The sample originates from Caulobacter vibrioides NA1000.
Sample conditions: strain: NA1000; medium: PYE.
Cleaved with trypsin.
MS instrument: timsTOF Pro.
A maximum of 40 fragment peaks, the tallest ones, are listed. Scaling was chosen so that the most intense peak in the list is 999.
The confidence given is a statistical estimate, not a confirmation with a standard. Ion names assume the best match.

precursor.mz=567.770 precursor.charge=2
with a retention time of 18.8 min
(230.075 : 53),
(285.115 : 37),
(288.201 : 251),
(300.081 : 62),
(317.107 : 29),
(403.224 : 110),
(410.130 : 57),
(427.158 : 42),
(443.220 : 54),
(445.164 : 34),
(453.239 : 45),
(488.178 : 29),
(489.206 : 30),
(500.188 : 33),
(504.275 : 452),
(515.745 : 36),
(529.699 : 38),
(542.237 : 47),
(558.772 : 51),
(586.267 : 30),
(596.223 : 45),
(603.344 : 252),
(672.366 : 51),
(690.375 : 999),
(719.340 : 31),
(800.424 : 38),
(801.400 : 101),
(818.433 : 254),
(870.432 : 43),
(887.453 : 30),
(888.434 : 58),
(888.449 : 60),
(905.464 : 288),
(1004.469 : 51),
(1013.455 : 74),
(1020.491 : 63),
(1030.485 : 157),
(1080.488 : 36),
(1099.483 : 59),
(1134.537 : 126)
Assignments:
  288.201 y2 +IR
  403.224 y3 +D
  504.275 y4 +T
  603.344 y5 +V
  690.375 y6 +S
  818.433 y7 +Q
  905.464 y8 +S
  453.239 y8++
  1020.491 y9 +D
  230.075 b2 +ND
  317.107 b3 +S
  445.164 b4 +Q
  672.366 y6-H2O
  800.424 y7-H2O
  801.400 y7-NH3
  887.453 y8-H2O
  300.081 b3-NH3
  427.158 b4-H2O
  1134.537 prec
Rank 1: NDSQSVTDIR
ID confidence: near certain, 99%
PTMs: none; Molecular formula: C44H75N15O20; Theoretical neutral mass: 1133.5313 Da; Explained intensity: 76%; Protein's organism: Caulobacter vibrioides; Neutral mass: 1133.525 Da; Specificity: one end was not made by the enzyme